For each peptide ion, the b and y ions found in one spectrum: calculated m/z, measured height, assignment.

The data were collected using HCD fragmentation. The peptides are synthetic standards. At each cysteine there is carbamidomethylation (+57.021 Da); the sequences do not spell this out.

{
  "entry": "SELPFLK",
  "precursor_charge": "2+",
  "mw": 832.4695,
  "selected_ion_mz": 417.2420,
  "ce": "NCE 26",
  "mz_values": [147.113, 217.082, 252.663, 260.197, 309.205, 330.166, 407.265, 427.219, 504.318, 574.287, 617.402, 687.371, 746.445],
  "intensity_values": [0.08, 1.00, 0.04, 0.11, 0.04, 0.09, 0.08, 0.01, 0.96, 0.02, 0.89, 0.01, 0.08],
  "ion": ["y1", "b2", "y4++", "y2", "y5++", "b3", "y3", "b4", "y4", "b5", "y5", "b6", "y6"]
}

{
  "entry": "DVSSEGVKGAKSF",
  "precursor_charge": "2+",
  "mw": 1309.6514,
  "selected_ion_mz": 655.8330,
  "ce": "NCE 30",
  "mz_values": [166.086, 215.103, 253.118, 302.135, 381.213, 389.167, 397.232, 452.250, 461.753, 505.269, 509.272, 518.209, 529.777, 548.785, 573.293, 575.231, 598.320, 637.367, 674.299, 736.435, 793.457, 802.394, 859.416, 922.499, 930.453, 1009.531, 1058.548, 1096.563],
  "intensity_values": [0.13, 0.61, 0.45, 0.22, 0.14, 0.03, 0.03, 0.03, 0.04, 0.18, 0.20, 0.04, 0.06, 1.00, 0.48, 0.11, 0.19, 0.29, 0.09, 0.06, 0.37, 0.02, 0.04, 0.16, 0.21, 0.25, 0.23, 0.58],
  "ion": ["y1", "b2", "y2", "b3", "y3", "b4", "y8++", "y4", "y9++", "y10++", "y5", "b5", "b11++", "y11++", "b12++", "b6", "y12++", "y6", "b7", "y7", "y8", "b8", "b9", "y9", "b10", "y10", "b11", "y11"]
}

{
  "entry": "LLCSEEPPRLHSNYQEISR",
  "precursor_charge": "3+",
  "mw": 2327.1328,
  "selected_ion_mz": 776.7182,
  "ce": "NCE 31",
  "mz_values": [175.119, 227.175, 262.151, 375.235, 387.206, 504.278, 567.270, 632.336, 701.863, 750.389, 767.378, 795.400, 798.916, 863.437, 909.442, 927.958, 971.474, 977.460, 996.474, 1051.490, 1108.032, 1133.533, 1195.614, 1246.617],
  "intensity_values": [0.06, 0.16, 0.02, 0.04, 0.07, 0.01, 0.02, 0.02, 0.02, 0.07, 0.02, 0.03, 1.00, 0.27, 0.03, 0.22, 0.69, 0.01, 0.07, 0.86, 0.09, 0.02, 0.02, 0.02],
  "ion": ["y1", "b2", "y2", "y3", "b3", "y4", "y9++", "y5", "y11++", "y12++", "b13++", "y6", "y13++", "y14++", "y7", "y15++", "y16++", "b16++", "y8", "y17++", "y18++", "y9", "b10", "y10"]
}

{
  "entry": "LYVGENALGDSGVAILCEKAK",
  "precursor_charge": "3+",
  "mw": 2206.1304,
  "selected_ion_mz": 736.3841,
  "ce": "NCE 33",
  "mz_values": [147.113, 218.150, 277.155, 346.245, 376.223, 466.765, 475.287, 588.326, 635.318, 645.840, 674.350, 730.893, 747.367, 748.402, 766.411, 860.451, 861.486, 916.465, 917.473, 932.523, 965.999, 1031.592, 1047.530, 1088.613, 1175.645, 1290.672, 1347.694, 1460.778, 1531.815],
  "intensity_values": [0.15, 0.13, 1.00, 0.15, 0.03, 0.06, 0.13, 0.07, 0.44, 0.10, 0.15, 0.15, 0.09, 0.61, 0.11, 0.03, 0.32, 0.16, 0.10, 0.62, 0.13, 0.12, 0.04, 0.22, 0.27, 0.17, 0.59, 0.14, 0.04],
  "ion": ["y1", "y2", "b2", "y3", "b3", "y8++", "y4", "y11++", "y5", "y12++", "y13++", "y14++", "b7", "y6", "y15++", "b8", "y7", "y18++", "b9", "y8", "y19++", "y9", "y20++", "y10", "y11", "y12", "y13", "y14", "y15"]
}

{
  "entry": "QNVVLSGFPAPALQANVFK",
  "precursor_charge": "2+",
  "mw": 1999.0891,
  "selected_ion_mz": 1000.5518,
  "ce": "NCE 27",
  "mz_values": [147.113, 243.109, 294.181, 342.177, 393.250, 441.246, 507.293, 554.330, 578.330, 641.362, 680.375, 698.383, 706.388, 780.433, 819.472, 845.452, 890.509, 942.504, 987.562, 1013.541, 1058.599, 1155.652, 1294.715, 1302.720, 1359.742, 1446.774, 1559.858, 1658.927],
  "intensity_values": [0.02, 0.14, 0.06, 0.33, 0.02, 0.24, 0.05, 0.14, 0.09, 0.07, 0.04, 0.08, 0.07, 0.01, 0.09, 0.22, 0.01, 0.01, 0.22, 0.02, 0.05, 1.00, 0.01, 0.12, 0.22, 0.31, 0.19, 0.06],
  "ion": ["y1", "b2", "y2", "b3", "y3", "b4", "y4", "b5", "y5", "b6", "y13++", "b7", "y6", "y15++", "y7", "b8", "y8", "b9", "y9", "b10", "y10", "y11", "b13", "y12", "y13", "y14", "y15", "y16"]
}

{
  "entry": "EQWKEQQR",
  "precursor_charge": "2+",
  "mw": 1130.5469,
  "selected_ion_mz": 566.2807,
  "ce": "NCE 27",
  "mz_values": [175.119, 258.108, 431.236, 437.730, 560.279, 688.374, 874.453],
  "intensity_values": [0.31, 0.62, 0.43, 0.81, 0.93, 0.67, 1.00],
  "ion": ["y1", "b2", "y3", "y6++", "y4", "y5", "y6"]
}

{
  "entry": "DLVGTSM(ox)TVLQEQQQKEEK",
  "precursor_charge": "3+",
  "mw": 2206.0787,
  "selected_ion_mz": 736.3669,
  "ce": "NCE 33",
  "mz_values": [147.113, 229.118, 276.155, 328.187, 405.198, 533.293, 644.331, 661.352, 693.865, 744.389, 789.410, 817.906, 861.422, 911.946, 917.469, 940.457, 989.991, 1046.511, 1046.533, 1174.570, 1287.654, 1386.722],
  "intensity_values": [0.19, 1.00, 0.11, 0.08, 0.06, 0.08, 0.15, 0.06, 0.07, 0.12, 0.08, 0.08, 0.16, 0.08, 0.15, 0.47, 0.17, 0.12, 0.12, 0.14, 0.22, 0.06],
  "ion": ["y1", "b2", "y2", "b3", "y3", "y4", "y10++", "y5", "y11++", "y12++", "y6", "y13++", "y14++", "y15++", "y7", "y16++", "y17++", "y8", "y18++", "y9", "y10", "y11"]
}

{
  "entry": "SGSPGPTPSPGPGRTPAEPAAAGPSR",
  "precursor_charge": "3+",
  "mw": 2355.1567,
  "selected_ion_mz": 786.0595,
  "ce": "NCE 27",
  "mz_values": [145.061, 175.119, 232.093, 329.146, 363.698, 386.167, 416.225, 512.265, 584.267, 667.328, 717.876, 726.389, 746.387, 751.373, 768.352, 794.913, 838.429, 855.432, 886.956, 937.479, 986.006, 1014.516, 1023.522, 1063.043],
  "intensity_values": [0.04, 0.04, 0.05, 0.02, 0.06, 0.06, 0.02, 0.03, 0.10, 0.03, 0.03, 0.16, 0.04, 0.03, 0.13, 0.49, 0.08, 0.05, 1.00, 0.04, 0.34, 0.32, 0.05, 0.20],
  "ion": ["b2", "y1", "b3", "b4", "y8++", "b5", "y4", "y11++", "b7", "b15++", "y15++", "y8", "y16++", "b17++", "b9", "y17++", "y18++", "y9", "y19++", "y20++", "y21++", "y22++", "y11", "y23++"]
}

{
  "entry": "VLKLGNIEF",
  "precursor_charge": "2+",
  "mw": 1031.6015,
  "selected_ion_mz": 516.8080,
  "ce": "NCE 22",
  "mz_values": [166.086, 213.160, 295.129, 313.205, 341.255, 369.747, 408.213, 434.269, 454.339, 467.274, 511.360, 522.256, 579.277, 625.403, 692.361, 738.487, 820.456, 867.530, 933.540],
  "intensity_values": [0.82, 0.54, 0.19, 0.01, 0.08, 0.10, 0.05, 0.80, 0.08, 0.03, 0.05, 0.03, 0.03, 0.14, 0.19, 0.46, 1.00, 0.71, 0.20],
  "ion": ["y1", "b2", "y2", "b6++", "b3", "b7++", "y3", "b8++", "b4", "y8++", "b5", "y4", "y5", "b6", "y6", "b7", "y7", "b8", "y8"]
}

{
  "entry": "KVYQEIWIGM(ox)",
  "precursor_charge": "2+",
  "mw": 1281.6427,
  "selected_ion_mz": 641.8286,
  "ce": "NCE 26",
  "mz_values": [166.053, 223.075, 228.171, 336.159, 391.234, 474.253, 519.293, 522.238, 530.795, 559.306, 635.322, 648.335, 761.419, 764.365, 892.423, 947.499, 1055.487, 1060.583, 1117.604],
  "intensity_values": [0.31, 1.00, 0.01, 0.28, 0.02, 0.03, 0.03, 0.24, 0.01, 0.01, 0.04, 0.07, 0.33, 0.02, 0.01, 0.39, 0.01, 0.67, 0.18],
  "ion": ["y1", "y2", "b2", "y3", "b3", "b7++", "b4", "y4", "b8++", "b9++", "y5", "b5", "b6", "y6", "y7", "b7", "y8", "b8", "b9"]
}

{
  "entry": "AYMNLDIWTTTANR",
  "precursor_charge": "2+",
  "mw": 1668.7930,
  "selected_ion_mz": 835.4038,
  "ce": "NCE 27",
  "mz_values": [175.119, 235.108, 289.162, 360.199, 366.148, 461.247, 480.191, 562.294, 593.275, 663.342, 708.302, 718.354, 821.386, 849.421, 962.505, 1077.532, 1190.616, 1304.659, 1435.700],
  "intensity_values": [0.05, 0.31, 0.07, 0.07, 0.06, 0.10, 0.11, 0.17, 0.12, 0.42, 0.11, 0.03, 0.06, 1.00, 0.27, 0.73, 0.20, 0.24, 0.11],
  "ion": ["y1", "b2", "y2", "y3", "b3", "y4", "b4", "y5", "b5", "y6", "b6", "y12++", "b7", "y7", "y8", "y9", "y10", "y11", "y12"]
}

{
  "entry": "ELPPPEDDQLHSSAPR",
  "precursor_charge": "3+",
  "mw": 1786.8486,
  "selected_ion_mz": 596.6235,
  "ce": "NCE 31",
  "mz_values": [175.119, 243.134, 272.172, 327.670, 340.187, 343.209, 384.212, 430.241, 448.241, 505.754, 517.273, 563.268, 627.789, 654.332, 676.315, 724.842, 767.416, 773.368, 893.389, 895.474, 1010.501, 1125.528, 1254.571, 1351.624],
  "intensity_values": [0.02, 0.10, 0.03, 0.13, 0.01, 0.01, 0.01, 0.07, 0.02, 0.05, 0.27, 0.07, 0.06, 0.15, 0.86, 1.00, 0.04, 0.31, 0.01, 0.05, 0.04, 0.03, 0.01, 0.06],
  "ion": ["y1", "b2", "y2", "y6++", "b3", "y3", "y7++", "y4", "y8++", "y9++", "y5", "y10++", "y11++", "y6", "y12++", "y13++", "y7", "y14++", "b8", "y8", "y9", "y10", "y11", "y12"]
}

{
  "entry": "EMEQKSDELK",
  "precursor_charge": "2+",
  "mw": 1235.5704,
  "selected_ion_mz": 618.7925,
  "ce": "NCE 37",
  "mz_values": [147.113, 260.197, 261.090, 591.298, 719.393, 976.495],
  "intensity_values": [1.00, 0.39, 0.38, 0.59, 0.35, 0.30],
  "ion": ["y1", "y2", "b2", "y5", "y6", "y8"]
}

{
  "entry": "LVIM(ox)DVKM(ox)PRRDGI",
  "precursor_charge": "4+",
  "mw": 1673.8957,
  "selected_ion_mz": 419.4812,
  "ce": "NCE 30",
  "mz_values": [132.102, 213.160, 357.206, 363.206, 401.549, 408.238, 430.724, 450.560, 488.255, 494.771, 521.278, 544.306, 601.819, 675.337, 713.405, 731.879],
  "intensity_values": [0.08, 0.30, 0.03, 0.11, 0.02, 0.03, 0.06, 0.47, 0.92, 0.25, 0.26, 0.27, 0.82, 1.00, 0.02, 0.09],
  "ion": ["y1", "b2", "y6++", "y9+++", "y10+++", "b7++", "y7++", "y11+++", "y12+++", "y8++", "y13+++", "y9++", "y10++", "y11++", "y6", "y12++"]
}